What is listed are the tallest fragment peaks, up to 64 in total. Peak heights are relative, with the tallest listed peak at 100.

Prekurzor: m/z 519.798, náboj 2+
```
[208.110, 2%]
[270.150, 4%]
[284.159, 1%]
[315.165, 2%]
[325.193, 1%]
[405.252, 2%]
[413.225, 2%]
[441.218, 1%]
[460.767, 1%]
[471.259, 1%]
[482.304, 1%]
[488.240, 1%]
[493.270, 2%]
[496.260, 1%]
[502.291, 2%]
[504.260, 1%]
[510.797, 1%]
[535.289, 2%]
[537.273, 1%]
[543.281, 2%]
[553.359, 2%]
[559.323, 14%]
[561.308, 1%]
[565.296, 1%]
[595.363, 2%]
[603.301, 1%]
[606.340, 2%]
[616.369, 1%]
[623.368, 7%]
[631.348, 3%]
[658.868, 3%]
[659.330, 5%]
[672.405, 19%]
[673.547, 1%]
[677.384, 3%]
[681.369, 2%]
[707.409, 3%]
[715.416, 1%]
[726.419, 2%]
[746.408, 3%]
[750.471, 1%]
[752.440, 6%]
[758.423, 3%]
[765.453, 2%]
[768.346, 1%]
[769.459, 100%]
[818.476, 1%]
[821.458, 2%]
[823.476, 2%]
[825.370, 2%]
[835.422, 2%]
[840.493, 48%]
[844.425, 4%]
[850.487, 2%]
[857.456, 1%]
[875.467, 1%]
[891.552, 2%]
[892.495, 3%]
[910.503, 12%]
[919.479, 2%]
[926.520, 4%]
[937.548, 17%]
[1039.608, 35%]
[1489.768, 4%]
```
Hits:
1. TPAPLNLNAK, probability 90%
Modified residues: none | Elemental formula: C46H79N13O14 | Precursor neutral mass: 1037.581 Da | Order not fixed by the main ion series: N6-L7
Fragment annotation: {"b3": 270.150, "y3-NH3": 315.165, "y9-NH3 2+": 460.767, "precursor-H2O 2+": 510.797, "y5": 559.323, "y6": 672.405, "b7": 707.409, "y7-NH3": 752.440, "y7": 769.459, "b8": 821.458, "y8-NH3": 823.476, "y8": 840.493, "b9-NH3": 875.467, "b9": 892.495, "y9": 937.548}

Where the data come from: The material is from Phytophthora nicotianae. Sample conditions: material: zoospore flagella membrane fraction; time: zoospore stage; medium: V8 liquid medium, then 2% water agar for 7 days, zoospores released in water; extract: membrane-enriched (Mem-PER), SDS-PAGE gel band in-gel tryptic digest. The digesting enzyme was trypsin. The peptides were measured on timsTOF Pro.